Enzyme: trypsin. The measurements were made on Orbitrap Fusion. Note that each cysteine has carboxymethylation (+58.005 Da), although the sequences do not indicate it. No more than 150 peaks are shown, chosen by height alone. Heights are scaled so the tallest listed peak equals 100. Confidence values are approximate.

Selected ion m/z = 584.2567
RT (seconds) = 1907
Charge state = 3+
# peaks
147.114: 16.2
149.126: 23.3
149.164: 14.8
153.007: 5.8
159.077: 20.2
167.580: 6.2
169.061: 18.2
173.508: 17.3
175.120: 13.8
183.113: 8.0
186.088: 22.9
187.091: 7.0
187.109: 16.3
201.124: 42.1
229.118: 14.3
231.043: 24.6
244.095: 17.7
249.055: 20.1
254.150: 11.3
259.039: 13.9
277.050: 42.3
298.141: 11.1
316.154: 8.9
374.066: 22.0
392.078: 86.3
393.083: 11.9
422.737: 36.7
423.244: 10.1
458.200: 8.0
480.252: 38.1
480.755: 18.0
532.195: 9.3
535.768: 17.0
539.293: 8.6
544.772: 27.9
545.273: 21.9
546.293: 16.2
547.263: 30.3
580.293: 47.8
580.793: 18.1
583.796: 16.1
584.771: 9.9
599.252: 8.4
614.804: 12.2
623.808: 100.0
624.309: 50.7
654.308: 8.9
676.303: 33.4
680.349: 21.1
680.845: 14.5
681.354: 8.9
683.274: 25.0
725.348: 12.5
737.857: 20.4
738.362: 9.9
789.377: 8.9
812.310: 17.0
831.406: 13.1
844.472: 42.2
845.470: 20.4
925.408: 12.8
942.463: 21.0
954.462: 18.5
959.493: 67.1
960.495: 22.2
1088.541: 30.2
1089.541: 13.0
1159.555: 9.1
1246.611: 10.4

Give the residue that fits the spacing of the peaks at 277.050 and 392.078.
The match is aspartate (D): gap 115.028, residue mass 115.027.

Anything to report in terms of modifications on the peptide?
The answer is yes: deamidation on N8.

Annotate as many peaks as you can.
- 147.114: y1
- 844.472: y7
- 422.737: y7++
- 959.493: y8
- 480.252: y8++
- 1088.541: y9
- 544.772: y9++
- 580.293: y10++
- 1246.611: y11
- 623.808: y11++
- 680.349: y12++
- 737.857: y13++
- 277.050: b2
- 392.078: b3
- 942.463: y8-NH3
- 535.768: y9-H2O++
- 614.804: y11-H2O++
- 259.039: b2-H2O
- 374.066: b3-H2O
- 249.055: a2
- 159.077: internal SA
- 183.113: internal LS-H2O
- 186.088: internal GQ
- 201.124: internal LS
- 229.118: internal DL
- 244.095: internal NE
- 298.141: internal DLS-H2O
- 316.154: internal DLS
- 187.091: internal GQ isotope
- 393.083: b3 isotope
- 480.755: y8++ isotope
- 545.273: y9++ isotope
- 580.793: y10++ isotope
- 624.309: y11++ isotope
- 680.845: y12++ isotope
- 738.362: y13++ isotope
- 845.470: y7 isotope
- 960.495: y8 isotope
- 1089.541: y9 isotope

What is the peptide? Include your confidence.
CDDLSAEN(deam)GQLRNEK
P(correct): 99%